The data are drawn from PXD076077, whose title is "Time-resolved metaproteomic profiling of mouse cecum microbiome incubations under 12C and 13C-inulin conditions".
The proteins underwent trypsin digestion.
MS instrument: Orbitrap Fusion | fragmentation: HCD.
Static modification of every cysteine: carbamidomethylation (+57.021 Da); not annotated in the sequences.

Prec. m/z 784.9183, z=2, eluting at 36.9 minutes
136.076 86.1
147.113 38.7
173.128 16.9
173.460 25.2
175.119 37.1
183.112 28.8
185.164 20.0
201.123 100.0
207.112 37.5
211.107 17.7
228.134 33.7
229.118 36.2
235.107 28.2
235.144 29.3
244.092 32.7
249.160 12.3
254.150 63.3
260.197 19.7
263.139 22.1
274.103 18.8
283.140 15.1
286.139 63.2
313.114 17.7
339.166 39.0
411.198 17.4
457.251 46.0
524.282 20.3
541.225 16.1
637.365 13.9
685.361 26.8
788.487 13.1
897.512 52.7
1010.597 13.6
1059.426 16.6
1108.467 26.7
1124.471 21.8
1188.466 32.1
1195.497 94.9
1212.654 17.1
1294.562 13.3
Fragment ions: 147.113 y1, 260.197 y2, 897.512 y8, 1010.597 y9, 1212.654 y11, 229.118 b2, 211.107 b2-18, 339.166 b3-18, 541.225 b5-18, 201.123 a2, 283.140 int(PGQ), 411.198 int(PGQQ), 524.282 int(PGQQI), 637.365 int(PGQQII)
Candidate sequences:
1. EVQDSLNPGQQIIK (prob. 90%)
Measured neutral mass: 1567.822 Da; Order not fixed by the main ion series: E1-V2, D4-S5, N7-I12